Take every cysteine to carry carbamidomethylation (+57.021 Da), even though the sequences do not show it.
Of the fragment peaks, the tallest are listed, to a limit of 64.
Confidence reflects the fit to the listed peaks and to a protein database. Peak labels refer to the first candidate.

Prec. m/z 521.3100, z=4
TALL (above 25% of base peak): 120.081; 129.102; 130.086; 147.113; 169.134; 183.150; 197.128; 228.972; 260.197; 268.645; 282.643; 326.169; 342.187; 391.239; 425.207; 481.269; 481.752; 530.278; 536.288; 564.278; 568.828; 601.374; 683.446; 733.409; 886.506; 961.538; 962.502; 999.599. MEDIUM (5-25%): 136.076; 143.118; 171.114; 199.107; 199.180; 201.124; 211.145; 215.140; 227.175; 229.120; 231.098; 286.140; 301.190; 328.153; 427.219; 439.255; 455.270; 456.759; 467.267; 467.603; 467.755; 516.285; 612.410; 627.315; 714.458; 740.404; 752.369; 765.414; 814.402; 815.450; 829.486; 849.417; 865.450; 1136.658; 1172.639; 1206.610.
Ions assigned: y1 = 147.113 | y6 = 765.414 | y8 = 961.538 | y8^2 = 481.269 | y12^3 = 467.267 | b6 = 612.410 | b7 = 683.446 | y1-18 = 129.102 | y1-17 = 130.086 | b3-18^2 = 169.134 | int PVE = 326.169 | int PVEI = 439.255 | immonium F = 120.081 | y12^3 iso1 = 467.603
Sequence: KLLLSGAPVEIPVDFKVEK (high)
Mods: none; Monoisotopic mass: 2081.2136 Da; Intensity explained: 27%; Cleavages seen: 5 of 18

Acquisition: Sample details: organism: Metallosphaera javensis and Candidatus Micrarchaeota ARM-1; material: whole cells; treatment: co-culture with symbiont ARM-1. Protease used: trypsin. Instrument used: Orbitrap Exploris 480. Fragmentation used: HCD.